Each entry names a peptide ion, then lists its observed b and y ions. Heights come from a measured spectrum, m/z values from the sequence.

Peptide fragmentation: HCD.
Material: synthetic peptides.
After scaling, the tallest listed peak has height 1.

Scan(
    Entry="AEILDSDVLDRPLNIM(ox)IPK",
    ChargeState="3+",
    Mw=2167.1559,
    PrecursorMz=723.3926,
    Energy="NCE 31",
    moz=np.array([147.113,201.087,244.166,314.171,357.250,427.255,504.285,542.282,549.329,606.842,617.369,663.384,712.918,719.383,770.432,813.948,871.461,928.003,941.549,984.545]),
    I=np.array([0.104,0.912,0.578,0.538,0.077,0.069,0.031,0.031,0.074,0.053,0.024,0.082,0.127,0.019,0.124,0.353,1.000,0.903,0.028,0.545]),
    label=["y1","b2","y2","b3","y3","b4","y4","b5","y9++","y10++","y5","y11++","y12++","b13++","y13++","y14++","y15++","y16++","y8","y17++"]
)

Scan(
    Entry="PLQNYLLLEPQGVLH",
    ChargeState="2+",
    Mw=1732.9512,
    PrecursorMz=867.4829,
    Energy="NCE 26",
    moz=np.array([156.077,211.144,269.161,339.203,368.229,425.251,453.246,616.309,650.362,729.393,762.414,779.405,818.956,842.477,892.489,955.561,1005.573,1084.604,1118.657,1281.720,1309.715,1366.737,1395.763,1465.805,1523.822,1578.889]),
    I=np.array([0.257,0.088,0.267,0.323,0.010,0.121,0.166,0.285,1.000,0.337,0.111,0.414,0.011,0.312,0.516,0.280,0.570,0.337,0.412,0.166,0.011,0.019,0.235,0.064,0.062,0.062]),
    label=["y1","b2","y2","b3","y3","y4","b4","b5","y6","b6","y13++","y7","y14++","b7","y8","b8","y9","b9","y10","y11","b11","b12","y12","b13","y13","b14"]
)

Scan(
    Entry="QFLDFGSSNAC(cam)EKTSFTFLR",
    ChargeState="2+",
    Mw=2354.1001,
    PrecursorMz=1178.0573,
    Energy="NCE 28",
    moz=np.array([175.119,276.134,504.245,683.388,770.420,852.904,871.467,926.438,983.952,999.562,1040.494,1114.028,1288.635,1704.801]),
    I=np.array([0.281,0.085,0.139,0.127,0.118,0.084,0.151,1.000,0.355,0.115,0.400,0.275,0.149,0.127]),
    label=["y1","b2","b4","y5","y6","y15++","y7","y16++","y17++","y8","y18++","y19++","y10","y15"]
)

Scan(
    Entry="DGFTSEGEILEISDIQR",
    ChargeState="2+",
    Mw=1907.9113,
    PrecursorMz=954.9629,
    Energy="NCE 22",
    moz=np.array([175.119,303.178,320.124,416.262,421.172,508.204,531.289,618.321,637.246,694.268,701.365,731.405,744.881,795.404,823.310,860.447,868.939,897.449,936.395,973.531,1049.479,1086.615,1178.521,1215.658,1272.679,1291.605,1378.637,1401.722,1488.754,1493.664,1589.802,1606.748,1734.807]),
    I=np.array([0.118,0.188,0.127,0.120,0.193,0.054,0.319,1.000,0.148,0.055,0.010,0.590,0.071,0.186,0.350,0.832,0.051,0.011,0.502,0.974,0.289,0.458,0.323,0.125,0.588,0.276,0.107,0.214,0.235,0.036,0.072,0.048,0.024]),
    label=["y1","y2","b3","y3","b4","b5","y4","y5","b6","b7","y12++","y6","y13++","y14++","b8","y7","y15++","y16++","b9","y8","b10","y9","b11","y10","y11","b12","b13","y12","y13","b14","y14","b15","b16"]
)

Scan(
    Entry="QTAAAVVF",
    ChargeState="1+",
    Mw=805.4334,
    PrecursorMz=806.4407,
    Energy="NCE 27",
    moz=np.array([230.114,265.155,301.151,364.223,372.188,435.260,443.225,542.293,577.334,641.362]),
    I=np.array([0.179,0.067,0.153,0.010,0.354,0.019,0.735,1.000,0.020,0.315]),
    label=["b2","y2","b3","y3","b4","y4","b5","b6","y6","b7"]
)

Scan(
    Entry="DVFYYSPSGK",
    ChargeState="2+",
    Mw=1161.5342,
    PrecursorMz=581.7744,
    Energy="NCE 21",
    moz=np.array([147.113,204.134,215.103,291.166,362.171,388.219,401.193,474.727,524.261,525.234,638.314,688.298,775.330,801.378,948.446]),
    I=np.array([0.004,0.014,0.634,0.010,0.529,0.127,0.021,0.935,0.009,0.172,0.952,0.052,0.024,0.810,1.000]),
    label=["y1","y2","b2","y3","b3","y4","y7++","y8++","y9++","b4","y6","b5","b6","y7","y8"]
)

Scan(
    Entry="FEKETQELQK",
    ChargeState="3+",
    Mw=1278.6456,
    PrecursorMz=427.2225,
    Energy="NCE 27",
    moz=np.array([147.113,275.171,277.118,318.155,382.185,388.255,446.706,502.275,517.298,534.256,566.796,635.304,645.357,746.404,763.362,875.447,892.405]),
    I=np.array([0.507,0.277,0.334,0.141,0.119,0.533,0.165,1.000,0.831,0.176,0.871,0.136,0.200,0.294,0.108,0.428,0.191]),
    label=["y1","y2","b2","b5++","b6++","y3","b7++","y8++","y4","b4","y9++","b5","y5","y6","b6","y7","b7"]
)

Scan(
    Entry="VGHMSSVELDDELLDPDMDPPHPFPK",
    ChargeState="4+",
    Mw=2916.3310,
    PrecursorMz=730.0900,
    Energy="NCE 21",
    moz=np.array([147.113,244.166,410.229,414.189,426.538,470.731,488.287,528.245,533.263,540.269,585.758,639.303,650.280,696.816,697.663,698.329,706.822,753.358,763.364,809.900,819.451,820.877,827.372,874.422,931.935,934.478,940.456,989.449,1045.991,1277.598,1299.552]),
    I=np.array([0.034,0.052,0.138,0.078,0.039,0.066,0.042,0.152,0.055,0.046,0.156,1.000,0.444,0.790,0.062,0.260,0.298,0.780,0.093,0.337,0.326,0.208,0.227,0.120,0.176,0.051,0.065,0.165,0.040,0.046,0.105]),
    label=["y1","y2","y7++","b8++","y11+++","b9++","y4","b10++","y9++","y14+++","b11++","y11++","b12++","y12++","y18+++","b7","b13++","y13++","b14++","y14++","y7","b15++","b8","y15++","y16++","y8","b9","y17++","y18++","y11","b12"]
)

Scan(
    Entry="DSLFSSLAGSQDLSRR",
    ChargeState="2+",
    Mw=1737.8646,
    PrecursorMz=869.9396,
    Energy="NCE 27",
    moz=np.array([175.119,203.066,316.150,331.220,418.252,459.741,463.219,495.260,531.336,550.251,551.802,595.318,637.283,638.834,646.363,712.368,750.367,768.910,774.422,812.426,821.404,878.425,918.475,965.457,989.512,1093.516,1102.596,1189.628,1208.543,1276.660,1564.760]),
    I=np.array([0.092,0.005,0.051,0.007,0.010,0.013,0.033,0.012,0.208,0.009,0.016,0.014,0.009,0.023,0.015,0.042,0.012,0.025,0.005,1.000,0.032,0.009,0.020,0.010,0.026,0.006,0.008,0.007,0.028,0.017,0.041]),
    label=["y1","b2","b3","y2","y3","y8++","b4","y9++","y4","b5","y10++","y11++","b6","y12++","y5","y13++","b7","y14++","y6","y15++","b8","b9","y8","b10","y9","b11","y10","y11","b12","y12","b15"]
)

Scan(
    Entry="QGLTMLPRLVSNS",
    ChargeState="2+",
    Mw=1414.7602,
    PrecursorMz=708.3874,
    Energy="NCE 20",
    moz=np.array([186.087,220.093,299.171,307.125,400.219,406.193,505.794,519.277,531.260,555.329,559.305,598.845,615.847,644.344,655.866,675.378,741.396,772.431,885.515,897.497,1010.582,1016.556,1109.650,1117.603,1196.682,1230.688,1287.709]),
    I=np.array([0.089,0.079,0.337,0.214,0.119,0.043,0.021,0.015,0.108,0.068,0.020,0.032,0.018,0.241,0.118,0.029,0.008,1.000,0.332,0.011,0.029,0.223,0.154,0.345,0.035,0.045,0.025]),
    label=["b2","y2","b3","y3","b4","y4","b9++","y5","b5","b10++","y10++","b11++","y11++","b6","b12++","y6","b7","y7","y8","b8","b9","y9","b10","y10","b11","y11","y12"]
)